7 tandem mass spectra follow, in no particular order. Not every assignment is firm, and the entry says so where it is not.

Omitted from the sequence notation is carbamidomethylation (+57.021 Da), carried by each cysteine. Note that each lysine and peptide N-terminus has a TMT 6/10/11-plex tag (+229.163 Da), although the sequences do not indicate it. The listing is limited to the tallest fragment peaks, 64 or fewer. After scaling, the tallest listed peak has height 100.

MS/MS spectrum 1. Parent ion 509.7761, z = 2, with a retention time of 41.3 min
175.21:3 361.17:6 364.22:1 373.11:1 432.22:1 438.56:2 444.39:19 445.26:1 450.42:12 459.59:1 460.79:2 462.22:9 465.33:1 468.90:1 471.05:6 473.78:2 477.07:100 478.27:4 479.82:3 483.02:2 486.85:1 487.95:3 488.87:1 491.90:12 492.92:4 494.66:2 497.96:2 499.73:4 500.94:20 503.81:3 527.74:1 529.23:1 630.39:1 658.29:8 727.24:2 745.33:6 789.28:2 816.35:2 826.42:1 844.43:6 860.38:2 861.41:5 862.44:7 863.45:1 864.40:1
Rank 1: GNQESVR, fairly confident
Fragment matches:
175.21 3 y1
361.17 6 y3
364.22 1 ?
373.11 1 ?
432.22 1 ?
438.56 2 ?
444.39 19 ?
445.26 1 ?
450.42 12 ?
459.59 1 ?
460.79 2 ?
462.22 9 ?
465.33 1 ?
468.90 1 ?
471.05 6 ?
473.78 2 ?
477.07 100 ?
478.27 4 ?
479.82 3 ?
483.02 2 ?
486.85 1 ?
487.95 3 ?
488.87 1 ?
491.90 12 ?
492.92 4 ?
494.66 2 ?
497.96 2 ?
499.73 4 ?
500.94 20 prec-H2O 2+
503.81 3 ?
527.74 1 ?
529.23 1 ?
630.39 1 ?
658.29 8 b4
727.24 2 b5-H2O
745.33 6 b5
789.28 2 ?
816.35 2 ?
826.42 1 ?
844.43 6 b6
860.38 2 ?
861.41 5 ?
862.44 7 ?
863.45 1 ?
864.40 1 ?

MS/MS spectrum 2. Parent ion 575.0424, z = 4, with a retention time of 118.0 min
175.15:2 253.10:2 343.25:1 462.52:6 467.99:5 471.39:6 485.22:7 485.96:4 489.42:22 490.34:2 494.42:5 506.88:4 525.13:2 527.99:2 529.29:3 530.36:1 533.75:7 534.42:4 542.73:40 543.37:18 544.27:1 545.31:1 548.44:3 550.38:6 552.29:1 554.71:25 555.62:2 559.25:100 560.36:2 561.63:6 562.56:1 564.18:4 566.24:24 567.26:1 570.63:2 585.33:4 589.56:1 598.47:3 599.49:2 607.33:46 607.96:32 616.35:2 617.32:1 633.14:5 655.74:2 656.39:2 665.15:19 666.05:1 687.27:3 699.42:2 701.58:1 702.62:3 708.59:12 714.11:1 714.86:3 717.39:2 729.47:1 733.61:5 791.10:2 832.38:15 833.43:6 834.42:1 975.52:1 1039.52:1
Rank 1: LWSTDHDPEM[Oxidation]VRPALER, confident
Fragment matches:
175.15 2 ?
253.10 2 ?
343.25 1 ?
462.52 6 ?
467.99 5 ?
471.39 6 ?
485.22 7 ?
485.96 4 ?
489.42 22 y12 3+
490.34 2 ?
494.42 5 y8 2+
506.88 4 ?
525.13 2 ?
527.99 2 ?
529.29 3 b2
530.36 1 b2 isotope
533.75 7 ?
534.42 4 ?
542.73 40 b7 2+
543.37 18 ?
544.27 1 ?
545.31 1 ?
548.44 3 ?
550.38 6 ?
552.29 1 ?
554.71 25 ?
555.62 2 ?
559.25 100 y9 2+
560.36 2 ?
561.63 6 ?
562.56 1 ?
564.18 4 ?
566.24 24 ?
567.26 1 ?
570.63 2 ?
585.33 4 y5
589.56 1 ?
598.47 3 ?
599.49 2 ?
607.33 46 y10 2+
607.96 32 ?
616.35 2 b3
617.32 1 ?
633.14 5 ?
655.74 2 ?
656.39 2 ?
665.15 19 y11 2+
666.05 1 ?
687.27 3 ?
699.42 2 ?
701.58 1 ?
702.62 3 ?
708.59 12 b16 3+
714.11 1 ?
714.86 3 ?
717.39 2 ?
729.47 1 ?
733.61 5 y12 2+
791.10 2 y13 2+
832.38 15 b5
833.43 6 b5 isotope
834.42 1 ?
975.52 1 ?
1039.52 1 ?

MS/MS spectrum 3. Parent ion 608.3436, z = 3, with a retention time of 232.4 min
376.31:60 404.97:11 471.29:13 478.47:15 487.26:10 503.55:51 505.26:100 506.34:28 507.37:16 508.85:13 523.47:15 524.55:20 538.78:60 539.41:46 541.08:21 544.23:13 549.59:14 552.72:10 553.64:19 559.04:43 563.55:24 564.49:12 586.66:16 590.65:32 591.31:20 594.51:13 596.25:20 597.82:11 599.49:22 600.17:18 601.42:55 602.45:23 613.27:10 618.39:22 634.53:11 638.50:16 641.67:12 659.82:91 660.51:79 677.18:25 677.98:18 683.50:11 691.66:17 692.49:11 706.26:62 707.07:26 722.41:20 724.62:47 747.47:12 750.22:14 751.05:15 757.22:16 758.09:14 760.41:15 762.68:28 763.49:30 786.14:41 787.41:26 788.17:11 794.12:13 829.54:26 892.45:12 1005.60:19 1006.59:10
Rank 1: DLTDAFLAEIEK, confident
Fragment matches:
376.31 60 y1
404.97 11 ?
471.29 13 ?
478.47 15 ?
487.26 10 y2-H2O
503.55 51 b7 2+
505.26 100 y2
506.34 28 y2 isotope
507.37 16 ?
508.85 13 ?
523.47 15 ?
524.55 20 ?
538.78 60 b8 2+
539.41 46 ?
541.08 21 ?
544.23 13 ?
549.59 14 ?
552.72 10 ?
553.64 19 ?
559.04 43 ?
563.55 24 ?
564.49 12 ?
586.66 16 ?
590.65 32 ?
591.31 20 ?
594.51 13 ?
596.25 20 ?
597.82 11 ?
599.49 22 ?
600.17 18 ?
601.42 55 ?
602.45 23 ?
613.27 10 ?
618.39 22 y3
634.53 11 ?
638.50 16 ?
641.67 12 ?
659.82 91 b10 2+
660.51 79 ?
677.18 25 ?
677.98 18 ?
683.50 11 y10 2+
691.66 17 ?
692.49 11 ?
706.26 62 ?
707.07 26 ?
722.41 20 ?
724.62 47 b11 2+
747.47 12 y4
750.22 14 ?
751.05 15 ?
757.22 16 ?
758.09 14 ?
760.41 15 ?
762.68 28 ?
763.49 30 ?
786.14 41 ?
787.41 26 ?
788.17 11 ?
794.12 13 ?
829.54 26 ?
892.45 12 b6
1005.60 19 b7
1006.59 10 b7 isotope

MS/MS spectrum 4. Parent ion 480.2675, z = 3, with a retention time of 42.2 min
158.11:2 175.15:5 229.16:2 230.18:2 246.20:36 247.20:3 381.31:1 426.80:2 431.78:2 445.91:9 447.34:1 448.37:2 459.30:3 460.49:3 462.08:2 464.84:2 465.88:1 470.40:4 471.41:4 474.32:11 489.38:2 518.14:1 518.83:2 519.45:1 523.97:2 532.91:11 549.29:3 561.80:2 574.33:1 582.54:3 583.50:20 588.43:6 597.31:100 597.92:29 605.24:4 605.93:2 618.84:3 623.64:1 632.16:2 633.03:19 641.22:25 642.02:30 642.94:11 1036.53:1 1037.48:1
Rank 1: SSKESSEAR, confident
Fragment matches:
158.11 2 ?
175.15 5 y1
229.16 2 y2-NH3
230.18 2 ?
246.20 36 y2
247.20 3 ?
381.31 1 ?
426.80 2 ?
431.78 2 ?
445.91 9 b4 2+
447.34 1 ?
448.37 2 ?
459.30 3 ?
460.49 3 ?
462.08 2 y4
464.84 2 ?
465.88 1 ?
470.40 4 ?
471.41 4 ?
474.32 11 prec-H2O 3+
489.38 2 b5 2+
518.14 1 ?
518.83 2 ?
519.45 1 ?
523.97 2 b6-H2O 2+
532.91 11 b6 2+
549.29 3 y5
561.80 2 ?
574.33 1 ?
582.54 3 ?
583.50 20 ?
588.43 6 b7-H2O 2+
597.31 100 b7 2+
597.92 29 ?
605.24 4 ?
605.93 2 ?
618.84 3 ?
623.64 1 ?
632.16 2 ?
633.03 19 b8 2+
641.22 25 ?
642.02 30 ?
642.94 11 ?
1036.53 1 ?
1037.48 1 ?

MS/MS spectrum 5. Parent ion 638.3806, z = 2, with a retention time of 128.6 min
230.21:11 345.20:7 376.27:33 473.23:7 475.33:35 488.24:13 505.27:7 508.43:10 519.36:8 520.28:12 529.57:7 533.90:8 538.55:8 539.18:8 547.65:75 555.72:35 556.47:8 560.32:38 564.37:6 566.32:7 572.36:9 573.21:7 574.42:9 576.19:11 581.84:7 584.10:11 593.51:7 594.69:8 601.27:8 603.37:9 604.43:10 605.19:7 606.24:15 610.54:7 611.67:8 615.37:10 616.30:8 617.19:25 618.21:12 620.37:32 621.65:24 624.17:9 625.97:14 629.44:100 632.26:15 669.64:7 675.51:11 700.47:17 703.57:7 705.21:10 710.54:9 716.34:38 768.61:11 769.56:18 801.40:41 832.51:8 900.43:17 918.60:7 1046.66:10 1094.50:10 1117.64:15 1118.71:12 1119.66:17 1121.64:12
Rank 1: EEIEAVK, tentative; EELDALK, doubtful
Different peptides fit this precursor.
Fragment matches (first sequence):
230.21 11 ?
345.20 7 ?
376.27 33 y1
473.23 7 ?
475.33 35 y2
488.24 13 b2
505.27 7 ?
508.43 10 ?
519.36 8 ?
520.28 12 ?
529.57 7 ?
533.90 8 ?
538.55 8 ?
539.18 8 ?
547.65 75 ?
555.72 35 ?
556.47 8 ?
560.32 38 ?
564.37 6 ?
566.32 7 ?
572.36 9 ?
573.21 7 ?
574.42 9 ?
576.19 11 ?
581.84 7 ?
584.10 11 ?
593.51 7 ?
594.69 8 ?
601.27 8 b3
603.37 9 ?
604.43 10 ?
605.19 7 ?
606.24 15 ?
610.54 7 ?
611.67 8 ?
615.37 10 ?
616.30 8 ?
617.19 25 ?
618.21 12 ?
620.37 32 ?
621.65 24 ?
624.17 9 ?
625.97 14 ?
629.44 100 prec-H2O 2+
632.26 15 ?
669.64 7 ?
675.51 11 y4
700.47 17 ?
703.57 7 ?
705.21 10 ?
710.54 9 ?
716.34 38 ?
768.61 11 ?
769.56 18 ?
801.40 41 b5
832.51 8 ?
900.43 17 b6
918.60 7 ?
1046.66 10 ?
1094.50 10 ?
1117.64 15 ?
1118.71 12 ?
1119.66 17 ?
1121.64 12 ?

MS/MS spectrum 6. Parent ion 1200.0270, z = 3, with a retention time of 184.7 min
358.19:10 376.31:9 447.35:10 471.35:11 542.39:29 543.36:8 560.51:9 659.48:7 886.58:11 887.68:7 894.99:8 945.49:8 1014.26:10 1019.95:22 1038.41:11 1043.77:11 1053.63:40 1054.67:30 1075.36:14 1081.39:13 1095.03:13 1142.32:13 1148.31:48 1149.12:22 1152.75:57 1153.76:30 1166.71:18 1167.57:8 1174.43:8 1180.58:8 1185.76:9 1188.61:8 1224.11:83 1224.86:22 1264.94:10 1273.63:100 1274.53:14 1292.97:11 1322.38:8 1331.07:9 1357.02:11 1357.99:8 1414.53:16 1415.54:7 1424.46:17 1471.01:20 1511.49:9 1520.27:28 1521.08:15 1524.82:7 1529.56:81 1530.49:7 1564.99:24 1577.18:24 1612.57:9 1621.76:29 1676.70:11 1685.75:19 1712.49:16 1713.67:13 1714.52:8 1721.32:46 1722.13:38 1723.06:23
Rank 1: QLAPIWDKLGETYKDHENIVIAK, confident
Fragment matches:
358.19 10 b1
376.31 9 y1
447.35 10 y2
471.35 11 b2
542.39 29 b3
543.36 8 ?
560.51 9 y3
659.48 7 y4
886.58 11 y6
887.68 7 y6 isotope
894.99 8 y11 2+
945.49 8 y12 2+
1014.26 10 ?
1019.95 22 y20 3+
1038.41 11 y14 2+
1043.77 11 ?
1053.63 40 b7
1054.67 30 b7 isotope
1075.36 14 ?
1081.39 13 y22 3+
1095.03 13 y15 2+
1142.32 13 ?
1148.31 48 ?
1149.12 22 ?
1152.75 57 y8
1153.76 30 y8 isotope
1166.71 18 ?
1167.57 8 ?
1174.43 8 ?
1180.58 8 ?
1185.76 9 ?
1188.61 8 ?
1224.11 83 b15 2+
1224.86 22 ?
1264.94 10 ?
1273.63 100 y16 2+
1274.53 14 ?
1292.97 11 ?
1322.38 8 ?
1331.07 9 y17 2+
1357.02 11 b17 2+
1357.99 8 ?
1414.53 16 ?
1415.54 7 ?
1424.46 17 ?
1471.01 20 ?
1511.49 9 ?
1520.27 28 ?
1521.08 15 ?
1524.82 7 ?
1529.56 81 ?
1530.49 7 ?
1564.99 24 ?
1577.18 24 ?
1612.57 9 ?
1621.76 29 ?
1676.70 11 ?
1685.75 19 ?
1712.49 16 ?
1713.67 13 ?
1714.52 8 ?
1721.32 46 ?
1722.13 38 ?
1723.06 23 ?

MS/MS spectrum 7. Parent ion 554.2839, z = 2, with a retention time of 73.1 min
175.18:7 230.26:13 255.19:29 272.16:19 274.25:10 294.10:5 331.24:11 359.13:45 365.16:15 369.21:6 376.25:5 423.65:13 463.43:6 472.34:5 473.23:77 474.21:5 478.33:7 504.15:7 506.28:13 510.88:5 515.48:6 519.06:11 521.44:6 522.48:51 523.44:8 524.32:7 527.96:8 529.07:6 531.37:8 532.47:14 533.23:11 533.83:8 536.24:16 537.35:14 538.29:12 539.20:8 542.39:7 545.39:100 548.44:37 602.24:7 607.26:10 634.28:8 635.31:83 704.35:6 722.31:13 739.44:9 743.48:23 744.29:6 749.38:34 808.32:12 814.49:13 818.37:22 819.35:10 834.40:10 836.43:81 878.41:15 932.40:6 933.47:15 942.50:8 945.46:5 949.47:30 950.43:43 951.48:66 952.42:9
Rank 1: EFESNPR, confident
Fragment matches:
175.18 7 y1
230.26 13 ?
255.19 29 y2-NH3
272.16 19 y2
274.25 10 ?
294.10 5 ?
331.24 11 a1
359.13 45 b1
365.16 15 ?
369.21 6 y3-NH3
376.25 5 ?
423.65 13 ?
463.43 6 ?
472.34 5 ?
473.23 77 y4
474.21 5 y4 isotope
478.33 7 a2
504.15 7 ?
506.28 13 b2
510.88 5 ?
515.48 6 ?
519.06 11 ?
521.44 6 ?
522.48 51 ?
523.44 8 ?
524.32 7 ?
527.96 8 ?
529.07 6 ?
531.37 8 ?
532.47 14 ?
533.23 11 ?
533.83 8 ?
536.24 16 ?
537.35 14 ?
538.29 12 ?
539.20 8 ?
542.39 7 ?
545.39 100 prec-H2O 2+
548.44 37 ?
602.24 7 y5
607.26 10 a3
634.28 8 ?
635.31 83 b3
704.35 6 b4-H2O
722.31 13 b4
739.44 9 ?
743.48 23 ?
744.29 6 ?
749.38 34 y6
808.32 12 ?
814.49 13 ?
818.37 22 b5-H2O
819.35 10 ?
834.40 10 ?
836.43 81 b5
878.41 15 ?
932.40 6 ?
933.47 15 b6
942.50 8 ?
945.46 5 ?
949.47 30 ?
950.43 43 ?
951.48 66 ?
952.42 9 ?

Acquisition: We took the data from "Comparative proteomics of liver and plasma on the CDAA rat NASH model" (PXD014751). Organism of origin: Rattus norvegicus. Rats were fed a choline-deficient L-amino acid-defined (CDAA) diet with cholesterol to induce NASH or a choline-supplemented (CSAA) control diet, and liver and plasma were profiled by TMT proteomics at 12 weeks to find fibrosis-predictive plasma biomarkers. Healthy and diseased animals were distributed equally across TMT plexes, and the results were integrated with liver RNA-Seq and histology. Sample conditions: strain: Han Wistar (RjHan:WI); time: 12 weeks on diet; diet: CDAA and CSAA animals mixed in one TMT plex. The sample was digested using trypsin. These are CID spectra acquired on Orbitrap Fusion Lumos. Fragments were measured at unit resolution, so match them within 0.5 m/z.